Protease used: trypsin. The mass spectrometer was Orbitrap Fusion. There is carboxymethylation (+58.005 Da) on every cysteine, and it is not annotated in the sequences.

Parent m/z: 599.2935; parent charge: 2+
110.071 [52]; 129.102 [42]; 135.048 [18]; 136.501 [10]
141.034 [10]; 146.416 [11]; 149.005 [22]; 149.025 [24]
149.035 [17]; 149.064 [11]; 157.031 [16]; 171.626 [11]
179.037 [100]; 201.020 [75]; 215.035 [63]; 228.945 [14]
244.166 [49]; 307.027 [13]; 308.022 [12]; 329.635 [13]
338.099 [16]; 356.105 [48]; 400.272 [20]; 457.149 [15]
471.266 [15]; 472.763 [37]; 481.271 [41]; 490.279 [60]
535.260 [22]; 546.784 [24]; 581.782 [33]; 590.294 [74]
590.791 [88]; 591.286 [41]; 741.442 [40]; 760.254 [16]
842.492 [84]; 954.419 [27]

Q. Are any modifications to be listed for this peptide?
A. No.

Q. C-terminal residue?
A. Lysine [K].

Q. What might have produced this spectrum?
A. CGHTNNLRPK, probability 99%

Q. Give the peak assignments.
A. 110.071 is imm. H; 129.102 is y1-H2O; 244.166 is y2; 338.099 is b3-H2O; 356.105 is b3; 400.272 is y3; 457.149 is b4; 481.271 is y8-H2O²⁺; 490.279 is y8²⁺; 590.294 is prec-H2O²⁺; 590.791 is prec-NH3²⁺; 741.442 is y6; 842.492 is y7; 954.419 is b8